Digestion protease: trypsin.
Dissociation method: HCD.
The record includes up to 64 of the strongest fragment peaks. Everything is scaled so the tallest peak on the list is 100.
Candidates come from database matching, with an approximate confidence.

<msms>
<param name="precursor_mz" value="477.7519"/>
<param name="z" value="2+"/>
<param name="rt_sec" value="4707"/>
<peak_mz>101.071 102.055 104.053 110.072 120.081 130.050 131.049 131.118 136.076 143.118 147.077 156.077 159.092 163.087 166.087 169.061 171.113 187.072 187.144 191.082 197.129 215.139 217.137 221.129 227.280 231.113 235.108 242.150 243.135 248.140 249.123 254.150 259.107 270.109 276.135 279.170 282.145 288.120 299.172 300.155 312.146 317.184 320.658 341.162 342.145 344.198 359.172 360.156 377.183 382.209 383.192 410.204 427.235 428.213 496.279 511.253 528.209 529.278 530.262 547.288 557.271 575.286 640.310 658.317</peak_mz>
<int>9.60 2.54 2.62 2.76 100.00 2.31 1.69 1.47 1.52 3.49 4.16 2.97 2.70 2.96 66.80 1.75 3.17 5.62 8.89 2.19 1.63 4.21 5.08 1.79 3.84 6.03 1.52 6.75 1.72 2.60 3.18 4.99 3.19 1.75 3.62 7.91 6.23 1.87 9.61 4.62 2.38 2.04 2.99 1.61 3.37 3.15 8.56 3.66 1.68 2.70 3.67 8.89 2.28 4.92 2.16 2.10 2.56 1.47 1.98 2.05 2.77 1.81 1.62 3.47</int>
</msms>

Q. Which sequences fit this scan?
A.
1. EGLQFTLF (99%)

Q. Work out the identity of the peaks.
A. imm Q at 101.071, a1 at 102.055, imm F at 120.081, int(GL-CO) at 143.118, y1 at 166.087, b2-H2O at 169.061, int(GL) at 171.113, b2 at 187.072, int(TL-CO) at 187.144, int(TL-H2O) at 197.129, int(TL) at 215.139, int(FT-CO) at 221.129, int(FT-H2O) at 231.113, int(LQ) at 242.150, int(QF-CO) at 248.140, int(FT) at 249.123, int(QF) at 276.135, y2 at 279.170, b3-H2O at 282.145, int(GLQ) at 299.172, b3 at 300.155, int(QFT-H2O) at 359.172, int(QFT) at 377.183, b4-H2O at 410.204, b4 at 428.213, a5 at 547.288, b5-H2O at 557.271, b5 at 575.286, b6-H2O at 658.317

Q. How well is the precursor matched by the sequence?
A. A theoretical m/z of 477.7502 puts the error at +3.6 ppm.

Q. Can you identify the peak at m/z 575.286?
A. The peak at m/z 575.286 belongs to b5, i.e. the first 5 residues (EGLQF), charge 1+.

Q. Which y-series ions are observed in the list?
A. y1 and y2.

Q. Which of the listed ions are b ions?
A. b2, b3, b4 and b5.